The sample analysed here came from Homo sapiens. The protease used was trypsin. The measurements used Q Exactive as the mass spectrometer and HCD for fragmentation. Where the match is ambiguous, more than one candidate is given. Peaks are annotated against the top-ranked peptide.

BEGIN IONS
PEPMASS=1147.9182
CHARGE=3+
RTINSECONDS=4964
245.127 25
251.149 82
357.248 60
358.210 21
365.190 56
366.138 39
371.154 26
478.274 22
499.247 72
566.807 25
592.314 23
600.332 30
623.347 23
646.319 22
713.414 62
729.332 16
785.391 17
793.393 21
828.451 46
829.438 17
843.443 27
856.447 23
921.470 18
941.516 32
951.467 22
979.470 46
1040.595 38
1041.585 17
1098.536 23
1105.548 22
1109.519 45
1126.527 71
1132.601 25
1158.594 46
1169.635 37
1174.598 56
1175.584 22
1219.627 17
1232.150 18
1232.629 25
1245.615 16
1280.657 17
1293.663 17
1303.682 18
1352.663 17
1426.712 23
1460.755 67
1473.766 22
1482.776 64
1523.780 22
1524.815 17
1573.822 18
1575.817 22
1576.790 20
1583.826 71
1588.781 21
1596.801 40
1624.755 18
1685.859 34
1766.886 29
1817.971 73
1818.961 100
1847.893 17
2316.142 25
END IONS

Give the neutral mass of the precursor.
3440.733 Da, where the mass equals 3 times (m/z − 1.00728).

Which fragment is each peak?
357.248 (y3 +PIK), 600.332 (y6 +GGE), 713.414 (y7 +L), 828.451 (y8 +D), 941.516 (y9 +I), 1040.595 (y10 +V), 1169.635 (y11 +E), 1460.755 (y13 +YQ), 1573.822 (y14 +I), 1817.971 (y16 +PF), 1158.594 (y21^2), 1232.150 (y22^2 +F), 251.149 (b2 +LH), 365.190 (b3 +N), 478.274 (b4 +L), 592.314 (b5 +N), 793.393 (b7 +SN), 979.470 (b8 +W), 1126.527 (b9 +F), 1624.755 (b14), 1280.657 (y12-NH3), 1109.519 (b9-NH3), 1098.536 (a9), 245.127 (int FP), 358.210 (int PFI), 371.154 (int PEGS), 499.247 (int PEGSK), 1818.961 (y16 M+1)

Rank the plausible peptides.
LHNLNSNWFPEGSKPFIYQEVIDLGGEPIK
Confidence: very strong

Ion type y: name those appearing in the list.
y3, y6, y7, y8, y9, y10, y11, y13, y14, y16, y21 and y22.